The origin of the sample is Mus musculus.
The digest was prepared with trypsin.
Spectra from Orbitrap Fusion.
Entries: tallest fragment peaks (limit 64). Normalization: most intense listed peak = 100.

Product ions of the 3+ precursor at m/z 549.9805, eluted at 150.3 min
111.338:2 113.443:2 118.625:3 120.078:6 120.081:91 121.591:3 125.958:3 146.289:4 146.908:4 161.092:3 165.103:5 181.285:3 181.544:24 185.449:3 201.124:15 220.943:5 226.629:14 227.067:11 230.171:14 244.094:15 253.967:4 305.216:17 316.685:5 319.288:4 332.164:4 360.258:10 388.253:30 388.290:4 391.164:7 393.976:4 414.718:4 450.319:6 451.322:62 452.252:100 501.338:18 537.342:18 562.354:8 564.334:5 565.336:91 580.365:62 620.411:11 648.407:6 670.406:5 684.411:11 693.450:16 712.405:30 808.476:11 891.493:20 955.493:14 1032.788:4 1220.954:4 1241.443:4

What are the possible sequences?
[TMTpro]-M[Oxidation]LFQDLEK[TMTpro]
Chance of being right: 0.99
Other contenders: none

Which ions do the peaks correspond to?
120.081 (F immonium); 244.094 (internal QD); 305.216 (tag ion); 391.164 (internal FQD); 451.322 (y1+); 452.252 (b1+); 501.338 (b2-CH4SO+); 537.342 (a2+); 562.354 (y2-H2O+); 565.336 (b2+); 580.365 (y2+); 648.407 (b3-CH4SO+); 684.411 (a3+); 693.450 (y3+); 712.405 (b3+); 808.476 (y4+); 891.493 (b5-CH4SO+); 955.493 (b5+)

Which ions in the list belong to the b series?
b1, b2, b3 and b5.